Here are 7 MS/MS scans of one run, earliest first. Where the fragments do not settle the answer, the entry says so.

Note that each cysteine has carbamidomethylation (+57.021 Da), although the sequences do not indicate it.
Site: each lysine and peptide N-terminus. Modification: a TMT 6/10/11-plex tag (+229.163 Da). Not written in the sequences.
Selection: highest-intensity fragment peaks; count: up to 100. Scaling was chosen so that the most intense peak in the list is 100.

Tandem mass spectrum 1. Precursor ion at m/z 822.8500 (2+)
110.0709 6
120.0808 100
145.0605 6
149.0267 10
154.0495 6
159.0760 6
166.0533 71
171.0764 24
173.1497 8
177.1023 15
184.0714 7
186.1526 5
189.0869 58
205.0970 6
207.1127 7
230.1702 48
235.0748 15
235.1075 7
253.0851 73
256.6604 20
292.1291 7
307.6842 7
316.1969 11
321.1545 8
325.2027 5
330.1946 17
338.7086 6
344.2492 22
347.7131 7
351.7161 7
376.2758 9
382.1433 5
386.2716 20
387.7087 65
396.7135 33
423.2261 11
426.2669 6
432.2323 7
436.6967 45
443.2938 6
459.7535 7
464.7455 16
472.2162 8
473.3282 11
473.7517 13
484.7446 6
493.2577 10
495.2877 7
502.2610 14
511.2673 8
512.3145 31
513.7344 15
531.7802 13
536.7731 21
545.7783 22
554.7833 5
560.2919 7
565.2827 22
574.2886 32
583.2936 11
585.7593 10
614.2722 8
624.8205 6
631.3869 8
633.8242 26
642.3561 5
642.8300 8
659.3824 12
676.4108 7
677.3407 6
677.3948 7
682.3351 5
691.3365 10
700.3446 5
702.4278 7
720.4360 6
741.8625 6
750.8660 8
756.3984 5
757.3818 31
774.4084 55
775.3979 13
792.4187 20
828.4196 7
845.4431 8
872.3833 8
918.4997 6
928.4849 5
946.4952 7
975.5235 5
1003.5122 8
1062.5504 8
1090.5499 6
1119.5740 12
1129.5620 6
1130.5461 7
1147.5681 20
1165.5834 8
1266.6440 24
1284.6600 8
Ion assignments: 166.0533 [y1], 253.0851 [y2], 386.2716 [b1], 443.2938 [b2], 872.3833 [b5], 472.2162 [b6^2+], 189.0869 [y2-CH4SO], 235.0748 [y2-H2O], 382.1433 [y3-H2O], 426.2669 [b2-NH3], 512.3145 [b3-H3PO4], 659.3824 [b4-H3PO4], 774.4084 [b5-H3PO4], 845.4431 [b6-H3PO4], 423.2261 [b6-H3PO4^2+], 946.4952 [b7-H3PO4], 473.7517 [b7-H3PO4^2+], 513.7344 [b7-H2O^2+], 1003.5122 [b8-H3PO4], 502.2610 [b8-H3PO4^2+], 1090.5499 [b9-H3PO4], 545.7783 [b9-H3PO4^2+], 585.7593 [b9-H2O^2+], 1147.5681 [b10-H3PO4], 574.2886 [b10-H3PO4^2+], 614.2722 [b10-H2O^2+], 691.3365 [b12-H3PO4^2+], 292.1291 [internal SGF], 120.0808 [imm. F], 230.1702 [cleaved tag]
Putative peptide: RGS[+79.9663]FDATGSGFSM[+15.9949]
Est. probability: 99%
Lower-ranked matches: -
Chemical formula: C63[13C]4H103N17[15N]O26PS
Monoisotopic mass: 1643.6854 Da
Peptide ends: one end was not made by the enzyme

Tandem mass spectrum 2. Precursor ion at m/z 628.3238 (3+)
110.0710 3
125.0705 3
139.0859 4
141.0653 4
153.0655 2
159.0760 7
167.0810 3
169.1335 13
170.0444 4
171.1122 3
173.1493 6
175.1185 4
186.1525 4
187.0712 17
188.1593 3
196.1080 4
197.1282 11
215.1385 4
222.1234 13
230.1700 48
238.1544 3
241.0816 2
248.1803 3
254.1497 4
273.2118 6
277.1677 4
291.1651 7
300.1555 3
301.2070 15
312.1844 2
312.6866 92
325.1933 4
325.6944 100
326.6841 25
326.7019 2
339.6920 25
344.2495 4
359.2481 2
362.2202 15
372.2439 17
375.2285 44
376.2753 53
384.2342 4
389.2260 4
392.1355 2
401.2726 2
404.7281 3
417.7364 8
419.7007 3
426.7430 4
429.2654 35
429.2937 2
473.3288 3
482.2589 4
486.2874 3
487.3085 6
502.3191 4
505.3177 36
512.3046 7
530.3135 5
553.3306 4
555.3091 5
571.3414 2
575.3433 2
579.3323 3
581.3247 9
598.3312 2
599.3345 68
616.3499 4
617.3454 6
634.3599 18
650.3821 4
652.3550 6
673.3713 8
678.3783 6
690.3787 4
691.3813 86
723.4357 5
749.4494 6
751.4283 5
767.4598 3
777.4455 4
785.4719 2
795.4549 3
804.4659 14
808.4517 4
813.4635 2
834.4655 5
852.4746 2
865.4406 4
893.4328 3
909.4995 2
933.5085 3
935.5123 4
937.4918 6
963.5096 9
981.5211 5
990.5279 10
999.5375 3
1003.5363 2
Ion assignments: 376.2753 [y1], 505.3177 [y2], 634.3599 [y3], 691.3813 [y4], 804.4659 [y5], 933.5085 [y6], 990.5279 [y7], 301.2070 [b1], 372.2439 [b2], 429.2654 [b3], 530.3135 [b4], 893.4328 [b7], 359.2481 [y1-NH3], 487.3085 [y2-H2O], 616.3499 [y3-H2O], 673.3713 [y4-H2O], 512.3046 [b4-H2O], 599.3345 [b5-H3PO4], 795.4549 [b7-H3PO4], 852.4746 [b8-H3PO4], 981.5211 [b9-H3PO4], 273.2118 [a1], 344.2495 [a2], 401.2726 [a3], 502.3191 [a4], 865.4406 [a7], 254.1497 [internal PVG], 300.1555 [internal GEI], 230.1700 [cleaved tag]
Putative peptide: AAGTS[+79.9663]PVGEIGEEK
Est. probability: 98%
Lower-ranked matches: -
Chemical formula: C72[13C]8H134N17[15N]2O30P
Monoisotopic mass: 1881.9491 Da
Peptide ends: one end was not made by the enzyme

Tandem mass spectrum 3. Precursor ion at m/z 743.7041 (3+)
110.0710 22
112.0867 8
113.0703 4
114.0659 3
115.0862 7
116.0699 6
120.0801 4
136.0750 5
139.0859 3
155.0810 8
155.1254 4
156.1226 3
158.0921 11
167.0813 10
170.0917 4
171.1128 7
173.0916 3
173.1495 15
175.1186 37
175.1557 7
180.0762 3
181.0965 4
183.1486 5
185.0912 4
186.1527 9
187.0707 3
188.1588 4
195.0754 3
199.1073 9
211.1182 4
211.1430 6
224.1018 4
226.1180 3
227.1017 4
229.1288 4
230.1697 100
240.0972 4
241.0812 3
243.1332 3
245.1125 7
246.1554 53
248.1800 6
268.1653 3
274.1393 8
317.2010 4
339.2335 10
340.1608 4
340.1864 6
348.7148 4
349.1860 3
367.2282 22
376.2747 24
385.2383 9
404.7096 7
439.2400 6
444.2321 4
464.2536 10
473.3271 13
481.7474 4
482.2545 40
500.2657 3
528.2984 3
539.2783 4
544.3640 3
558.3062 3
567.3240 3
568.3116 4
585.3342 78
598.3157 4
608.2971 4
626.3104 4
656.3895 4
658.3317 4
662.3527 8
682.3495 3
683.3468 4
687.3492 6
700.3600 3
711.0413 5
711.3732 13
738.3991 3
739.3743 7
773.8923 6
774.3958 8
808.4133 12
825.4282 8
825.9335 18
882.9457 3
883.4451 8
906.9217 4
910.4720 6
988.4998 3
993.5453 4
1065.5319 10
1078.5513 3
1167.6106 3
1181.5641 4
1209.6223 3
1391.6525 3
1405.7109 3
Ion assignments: 175.1186 [y1], 246.1554 [y2], 585.3342 [y5], 700.3600 [y6], 464.2536 [y8^2+], 662.3527 [y12^2+], 367.2282 [b1], 482.2545 [b2], 539.2783 [b3], 626.3104 [b4], 158.0921 [y1-NH3], 229.1288 [y2-NH3], 567.3240 [y5-H2O], 568.3116 [y5-NH3], 682.3495 [y6-H2O], 910.4720 [y8-NH3], 1209.6223 [y11-NH3], 825.4282 [y16-H3PO4^2+], 882.9457 [y17-H3PO4^2+], 608.2971 [b4-H2O], 808.4133 [b6-H3PO4], 404.7096 [b6-H3PO4^2+], 481.7474 [b8-H3PO4^2+], 773.8923 [b13-H3PO4^2+], 339.2335 [a1], 598.3157 [a4], 711.0413 [parent-H3PO4^3+], 155.0810 [internal PG], 171.1128 [internal GL], 183.1486 [internal PL-CO], 211.1430 [internal PL], 243.1332 [internal LE], 268.1653 [internal PGL], 340.1864 [internal PLE], 110.0710 [imm. H], 112.0867 [imm. R-NH3], 230.1697 [cleaved tag], 774.3958 [b13-H3PO4^2+ 13C]
Putative peptide: HN[+0.9840]GSLS[+79.9663]PGLEARDPLEAR
Est. probability: 90%
Lower-ranked matches: -
Chemical formula: C88[13C]4H151N27[15N]O34P
Monoisotopic mass: 2228.0790 Da

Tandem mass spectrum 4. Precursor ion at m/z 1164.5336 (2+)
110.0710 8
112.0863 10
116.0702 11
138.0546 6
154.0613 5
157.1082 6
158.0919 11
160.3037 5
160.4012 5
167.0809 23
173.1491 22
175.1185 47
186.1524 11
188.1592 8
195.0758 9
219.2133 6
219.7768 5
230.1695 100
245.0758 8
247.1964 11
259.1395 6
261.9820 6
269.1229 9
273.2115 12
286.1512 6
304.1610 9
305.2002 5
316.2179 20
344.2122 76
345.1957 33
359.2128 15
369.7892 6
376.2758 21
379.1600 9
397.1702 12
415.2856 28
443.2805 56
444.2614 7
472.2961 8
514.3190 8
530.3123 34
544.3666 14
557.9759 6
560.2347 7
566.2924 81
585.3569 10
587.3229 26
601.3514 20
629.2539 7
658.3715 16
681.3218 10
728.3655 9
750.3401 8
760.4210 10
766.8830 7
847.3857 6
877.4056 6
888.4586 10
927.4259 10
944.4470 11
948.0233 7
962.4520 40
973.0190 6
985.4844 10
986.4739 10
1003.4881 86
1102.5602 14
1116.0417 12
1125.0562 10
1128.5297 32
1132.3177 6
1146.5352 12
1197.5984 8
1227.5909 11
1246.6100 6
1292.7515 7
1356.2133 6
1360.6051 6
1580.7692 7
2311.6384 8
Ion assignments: 175.1185 [y1], 304.1610 [y2], 566.2924 [y4], 681.3218 [y5], 962.4520 [y8], 344.2122 [b1], 443.2805 [b2], 530.3123 [b3], 601.3514 [b4], 658.3715 [b5], 157.1082 [y1-H2O], 158.0919 [y1-NH3], 286.1512 [y2-H2O], 750.3401 [y6-H2O], 847.3857 [y7-H2O], 944.4470 [y8-H2O], 1128.5297 [y10-H3PO4], 1227.5909 [y11-H3PO4], 985.4844 [b8-NH3], 316.2179 [a1], 415.2856 [a2], 397.1702 [internal PPSD], 560.2347 [internal PPSDY], 112.0863 [imm. R-NH3], 230.1695 [cleaved tag]
Putative peptide: NVSAGTQDVPS[+79.9663]PPSDYVER at M+1
Est. probability: 80%
Lower-ranked matches: NVSAGTQDVPSPPS[+79.9663]DYVER at M+1 (15%)
The fragments leave the site open.

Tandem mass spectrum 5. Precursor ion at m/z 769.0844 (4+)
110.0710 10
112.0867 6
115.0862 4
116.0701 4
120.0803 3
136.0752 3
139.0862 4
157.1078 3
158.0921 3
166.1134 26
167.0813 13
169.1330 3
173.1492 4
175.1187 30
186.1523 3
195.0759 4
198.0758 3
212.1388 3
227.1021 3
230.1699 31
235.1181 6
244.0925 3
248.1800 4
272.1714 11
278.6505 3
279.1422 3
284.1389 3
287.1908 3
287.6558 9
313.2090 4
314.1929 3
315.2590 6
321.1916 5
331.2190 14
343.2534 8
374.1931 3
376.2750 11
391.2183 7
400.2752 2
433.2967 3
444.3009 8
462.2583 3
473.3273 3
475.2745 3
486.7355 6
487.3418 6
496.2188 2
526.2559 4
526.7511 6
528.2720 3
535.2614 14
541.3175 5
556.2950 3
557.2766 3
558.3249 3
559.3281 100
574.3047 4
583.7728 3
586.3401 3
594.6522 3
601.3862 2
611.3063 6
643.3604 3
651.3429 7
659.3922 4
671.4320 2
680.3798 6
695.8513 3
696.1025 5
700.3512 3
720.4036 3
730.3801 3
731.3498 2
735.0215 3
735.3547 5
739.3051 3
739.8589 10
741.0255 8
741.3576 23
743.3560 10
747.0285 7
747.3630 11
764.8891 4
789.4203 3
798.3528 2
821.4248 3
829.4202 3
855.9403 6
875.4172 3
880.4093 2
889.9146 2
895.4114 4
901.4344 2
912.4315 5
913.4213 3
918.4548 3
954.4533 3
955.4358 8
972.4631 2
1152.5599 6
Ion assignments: 175.1187 [y1], 331.2190 [y2], 166.1134 [y2^2+], 574.3047 [y4], 287.6558 [y4^2+], 875.4172 [y6], 972.4631 [y7], 486.7355 [y7^2+], 535.2614 [y8^2+], 343.2534 [b1], 444.3009 [b2], 559.3281 [b3], 475.2745 [b6^2+], 157.1078 [y1-H2O], 158.0921 [y1-NH3], 313.2090 [y2-H2O], 314.1929 [y2-NH3], 556.2950 [y4-H2O], 557.2766 [y4-NH3], 278.6505 [y4-H2O^2+], 279.1422 [y4-NH3^2+], 954.4533 [y7-H2O], 955.4358 [y7-NH3], 526.2559 [y8-H2O^2+], 526.7511 [y8-NH3^2+], 541.3175 [b3-H2O], 651.3429 [b10-H3PO4^2+], 730.3801 [b12-H3PO4^2+], 315.2590 [a1], 235.1181 [internal PH], 244.0925 [internal DQ], 284.1389 [internal PW], 391.2183 [internal PHR], 462.2583 [internal PHRA], 496.2188 [internal PPWD], 739.3051 [internal PPWDQD], 798.3528 [internal PWDQDR], 110.0710 [imm. H], 112.0867 [imm. R-NH3], 230.1699 [cleaved tag]
Putative peptide: LTDPHRAPS[+79.9663]DTGS[+79.9663]LS[+79.9663]PPWDQDRR
Est. probability: 70%
Lower-ranked matches: LTDPHRAPS[+79.9663]DT[+79.9663]GSLS[+79.9663]PPWDQDRR (20%)
The fragments leave the site open.

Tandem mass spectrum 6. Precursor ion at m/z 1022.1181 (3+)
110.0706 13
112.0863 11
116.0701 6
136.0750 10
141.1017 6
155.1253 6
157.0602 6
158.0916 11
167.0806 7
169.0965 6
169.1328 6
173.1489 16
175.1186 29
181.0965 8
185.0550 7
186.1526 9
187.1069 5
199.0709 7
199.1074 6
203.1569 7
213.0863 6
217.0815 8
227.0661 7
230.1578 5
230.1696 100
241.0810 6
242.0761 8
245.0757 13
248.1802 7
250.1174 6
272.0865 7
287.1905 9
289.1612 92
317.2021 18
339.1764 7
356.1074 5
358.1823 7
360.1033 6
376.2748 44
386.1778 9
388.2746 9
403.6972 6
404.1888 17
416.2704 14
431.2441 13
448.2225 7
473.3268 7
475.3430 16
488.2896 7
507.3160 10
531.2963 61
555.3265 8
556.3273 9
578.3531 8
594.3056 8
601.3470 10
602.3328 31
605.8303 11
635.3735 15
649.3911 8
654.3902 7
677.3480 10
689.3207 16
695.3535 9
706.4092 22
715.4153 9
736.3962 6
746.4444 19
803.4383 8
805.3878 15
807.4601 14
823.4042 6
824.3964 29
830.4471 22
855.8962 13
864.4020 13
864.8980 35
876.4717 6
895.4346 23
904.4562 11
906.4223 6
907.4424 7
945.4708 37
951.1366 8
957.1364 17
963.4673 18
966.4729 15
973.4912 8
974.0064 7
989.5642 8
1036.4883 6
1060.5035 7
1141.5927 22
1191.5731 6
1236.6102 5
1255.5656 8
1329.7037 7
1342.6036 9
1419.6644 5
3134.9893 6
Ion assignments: 175.1186 [y1], 289.1612 [y3], 404.1888 [y4], 689.3207 [y7], 317.2021 [b1], 416.2704 [b2], 531.2963 [b3], 602.3328 [b4], 715.4153 [b5], 830.4471 [b6], 945.4708 [b7], 158.0916 [y1-NH3], 386.1778 [y4-H2O], 1141.5927 [b9-H2O], 388.2746 [a2], 112.0863 [imm. R-NH3], 230.1696 [cleaved tag]
Putative peptide: SVDALDDLTPPS[+79.9663]T[+79.9663]AESGSRSPTSN[+0.9840]GGR
Est. probability: 80%
Lower-ranked matches: something unlisted (20%)

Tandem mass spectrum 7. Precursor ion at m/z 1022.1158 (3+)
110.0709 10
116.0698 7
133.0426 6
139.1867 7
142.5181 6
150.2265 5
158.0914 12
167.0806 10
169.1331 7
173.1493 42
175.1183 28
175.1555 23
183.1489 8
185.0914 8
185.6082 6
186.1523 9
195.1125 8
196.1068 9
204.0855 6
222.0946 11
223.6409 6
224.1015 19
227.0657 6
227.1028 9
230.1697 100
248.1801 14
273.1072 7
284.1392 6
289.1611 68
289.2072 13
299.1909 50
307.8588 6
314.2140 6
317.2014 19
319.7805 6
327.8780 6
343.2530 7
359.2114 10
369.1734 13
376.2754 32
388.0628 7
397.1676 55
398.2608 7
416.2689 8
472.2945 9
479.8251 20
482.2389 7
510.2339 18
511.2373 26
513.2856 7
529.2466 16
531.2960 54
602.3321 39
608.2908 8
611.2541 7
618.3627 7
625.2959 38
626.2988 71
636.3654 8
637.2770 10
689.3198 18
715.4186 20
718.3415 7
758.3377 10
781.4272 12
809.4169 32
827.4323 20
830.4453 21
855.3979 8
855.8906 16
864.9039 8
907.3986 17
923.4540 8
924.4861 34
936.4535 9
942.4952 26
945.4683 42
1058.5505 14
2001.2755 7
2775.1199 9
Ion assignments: 175.1183 [y1], 289.1611 [y3], 689.3198 [y7], 317.2014 [b1], 416.2689 [b2], 531.2960 [b3], 602.3321 [b4], 715.4186 [b5], 830.4453 [b6], 945.4683 [b7], 1058.5505 [b8], 158.0914 [y1-NH3], 758.3377 [y8-H2O], 398.2608 [b2-H2O], 513.2856 [b3-H2O], 289.2072 [a1], 230.1697 [cleaved tag]
Putative peptide: SVDALDDLT[+79.9663]PPS[+79.9663]TAESGSRSPTSN[+0.9840]GGR
Est. probability: 90%
Lower-ranked matches: -
Chemical formula: C115[13C]4H197N34[15N]O55P2
Monoisotopic mass: 3063.3274 Da

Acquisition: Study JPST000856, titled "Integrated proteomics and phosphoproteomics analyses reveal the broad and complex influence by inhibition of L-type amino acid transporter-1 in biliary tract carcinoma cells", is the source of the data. Sample organism: Homo sapiens. Cells treated with JPH203 for 1 day; proteins digested, TMT-labelled, phosphopeptides enriched by immobilized metal affinity chromatography (IMAC) or whole proteome analysed; fractionated; LC-MS/MS on Q Exactive with MS2-based TMT quantitation. Recorded for this sample: strain: HuCCT1; material: biliary tract cancer cells; extract: IMAC phosphopeptide enrichment. The enzyme used for digestion was trypsin. Spectra were acquired on Q Exactive.